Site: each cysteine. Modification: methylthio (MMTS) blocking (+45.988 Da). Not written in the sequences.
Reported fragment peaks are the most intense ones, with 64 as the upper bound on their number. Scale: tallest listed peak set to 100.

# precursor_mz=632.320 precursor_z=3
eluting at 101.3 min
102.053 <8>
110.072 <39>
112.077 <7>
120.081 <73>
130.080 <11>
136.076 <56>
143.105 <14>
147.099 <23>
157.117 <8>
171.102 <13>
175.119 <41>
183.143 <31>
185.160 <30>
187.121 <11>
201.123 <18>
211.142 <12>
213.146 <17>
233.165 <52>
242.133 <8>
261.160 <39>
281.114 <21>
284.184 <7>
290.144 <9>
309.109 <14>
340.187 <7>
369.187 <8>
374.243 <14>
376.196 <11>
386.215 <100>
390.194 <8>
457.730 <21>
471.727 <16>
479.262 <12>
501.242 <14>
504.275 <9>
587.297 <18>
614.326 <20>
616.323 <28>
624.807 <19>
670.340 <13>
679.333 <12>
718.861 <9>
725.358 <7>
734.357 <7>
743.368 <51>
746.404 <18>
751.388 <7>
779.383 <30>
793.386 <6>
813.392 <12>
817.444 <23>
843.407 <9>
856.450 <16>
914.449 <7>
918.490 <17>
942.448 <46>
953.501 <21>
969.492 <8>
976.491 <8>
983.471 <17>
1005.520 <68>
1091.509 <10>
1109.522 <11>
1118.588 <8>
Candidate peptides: {"DLLHHYYPIEIDPNR": "firm"}
Formula: C87H127N23O25; Monoisotopic mass: 1893.9373 Da; Intensity explained: 43%; Bond coverage: 10 of 14; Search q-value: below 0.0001; Source protein: 7-methylguanosine phosphate-specific 5'-nucleotidase (NT5C3B, Q5ZKF6); Precursor neutral mass: 1893.938 Da; Stretches of unproven order: D1-H4, P13-N14
Fragment matches:
ion	m/z
y(1)	175.119
y(3)	386.215
y(4)	501.242
y(5)	614.326
y(6)	743.368
y(7)	856.450
y(8)	953.501
b(4)	479.262
b(5)	616.323
b(6)	779.383
b(6)^2+	390.194
b(7)	942.448
b(7)^2+	471.727
y(3)-17	369.187
y(6)-18	725.358
a(2)	201.123
a(6)	751.388
a(7)	914.449
int. PI	211.142
int. PIE	340.187
H immonium	110.072
Y immonium	136.076

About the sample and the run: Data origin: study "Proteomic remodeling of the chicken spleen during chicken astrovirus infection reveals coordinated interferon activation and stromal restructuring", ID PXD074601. Species of origin: Gallus gallus. Spleen homogenized in SDS buffer, FASP digestion with trypsin/LysC after TCEP reduction and MMTS alkylation; nanoAcquity UPLC RP-18 160 min gradient, Q Exactive, data-dependent top-12 MS/MS, label-free quantification. Sample conditions: strain: specific-pathogen-free White Leghorn; material: spleen; time: 4 days post-infection. Cleaved with trypsin. What were the spectra measured on? Q Exactive.